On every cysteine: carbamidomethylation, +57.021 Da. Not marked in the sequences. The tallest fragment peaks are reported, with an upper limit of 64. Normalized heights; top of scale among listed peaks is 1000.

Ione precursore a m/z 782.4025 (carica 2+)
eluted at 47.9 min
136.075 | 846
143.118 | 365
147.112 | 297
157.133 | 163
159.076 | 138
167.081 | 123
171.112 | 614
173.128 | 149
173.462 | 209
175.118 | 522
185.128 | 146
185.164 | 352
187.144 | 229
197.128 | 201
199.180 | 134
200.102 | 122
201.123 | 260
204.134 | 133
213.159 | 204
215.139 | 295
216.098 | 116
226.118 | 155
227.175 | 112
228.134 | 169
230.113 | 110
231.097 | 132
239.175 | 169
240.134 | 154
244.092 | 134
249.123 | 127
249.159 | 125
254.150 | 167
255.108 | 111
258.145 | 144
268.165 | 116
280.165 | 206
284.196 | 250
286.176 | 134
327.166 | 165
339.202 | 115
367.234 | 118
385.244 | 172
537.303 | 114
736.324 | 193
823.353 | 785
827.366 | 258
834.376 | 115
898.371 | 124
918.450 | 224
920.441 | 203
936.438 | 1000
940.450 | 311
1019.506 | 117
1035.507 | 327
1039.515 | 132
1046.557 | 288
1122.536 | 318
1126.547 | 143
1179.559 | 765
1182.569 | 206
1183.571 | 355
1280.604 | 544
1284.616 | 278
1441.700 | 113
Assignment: VALTGSVLSNNAMMR (very strong)
Mods: none
Molecular formula: C64H114N20O21S2
Calculated mass: 1562.7909 Da
Precursor error: -0.3 ppm
Backbone bonds with an ion: 9 of 14
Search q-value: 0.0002
Order not shown by the fragments: V1-A2, N10-M14
Interpreted peaks: 175.118 = y1 | 736.324 = y6 | 823.353 = y7 | 936.438 = y8 | 1035.507 = y9 | 1122.536 = y10 | 1179.559 = y11 | 1280.604 = y12 | 171.112 = b2 | 284.196 = b3 | 385.244 = b4 | 367.234 = b4-H2O | 143.118 = a2 | 268.165 = internal ALT-H2O | 286.176 = internal ALT

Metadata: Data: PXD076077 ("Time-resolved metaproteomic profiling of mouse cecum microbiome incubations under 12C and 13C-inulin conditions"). Digestion of the proteins employed trypsin. Tandem mass spectra were obtained on Orbitrap Fusion by means of HCD fragmentation.